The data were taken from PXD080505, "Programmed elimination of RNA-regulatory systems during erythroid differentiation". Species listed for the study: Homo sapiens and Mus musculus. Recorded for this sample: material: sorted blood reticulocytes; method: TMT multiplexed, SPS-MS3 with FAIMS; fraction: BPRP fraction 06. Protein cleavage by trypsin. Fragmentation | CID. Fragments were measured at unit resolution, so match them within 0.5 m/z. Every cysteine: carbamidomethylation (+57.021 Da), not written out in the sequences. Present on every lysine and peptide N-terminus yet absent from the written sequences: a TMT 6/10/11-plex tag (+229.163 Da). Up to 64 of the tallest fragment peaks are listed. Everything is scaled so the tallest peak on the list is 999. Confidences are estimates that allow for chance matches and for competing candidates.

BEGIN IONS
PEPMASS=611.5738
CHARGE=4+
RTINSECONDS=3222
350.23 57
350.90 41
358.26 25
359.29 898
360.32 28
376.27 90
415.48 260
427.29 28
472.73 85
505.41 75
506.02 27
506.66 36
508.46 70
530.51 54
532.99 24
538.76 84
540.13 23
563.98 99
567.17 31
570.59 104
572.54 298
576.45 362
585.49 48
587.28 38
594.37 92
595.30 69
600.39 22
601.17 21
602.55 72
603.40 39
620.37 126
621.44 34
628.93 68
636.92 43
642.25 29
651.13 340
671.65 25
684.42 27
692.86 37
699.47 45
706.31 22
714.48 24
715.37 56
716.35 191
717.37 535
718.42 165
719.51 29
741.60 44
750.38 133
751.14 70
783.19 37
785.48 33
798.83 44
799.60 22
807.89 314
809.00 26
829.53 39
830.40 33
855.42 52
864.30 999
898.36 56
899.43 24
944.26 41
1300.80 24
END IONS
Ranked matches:
1) AGTQELDDQIQANLPDEK [0.99]
Calculated monoisotopic mass: 2442.2644 Da
Precursor error: +0.7 ppm
Explained intensity: 66%
Cleavages seen: 10 of 17
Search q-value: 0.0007
Protein: Calpain-1 catalytic subunit (Capn1, O35350)
Species: Mus musculus
Residues whose order the peaks leave open: A1-Q4, Q11-L14
Peak labels:
376.27  y1
505.41  y2
620.37  y3
717.37  y4
572.54  y8^2
628.93  y9^2
692.86  y10^2
587.28  b4
716.35  b5
829.53  b6
594.37  b9^2
1300.80  b10
651.13  b10^2
359.29  y4^2 or y1-NH3
472.73  y6^2 or b7^2
750.38  y11^2 or b12^2
807.89  y12^2 or b13^2
864.30  b14^2 or y13^2
621.44  y3 M+1
718.42  y4 M+1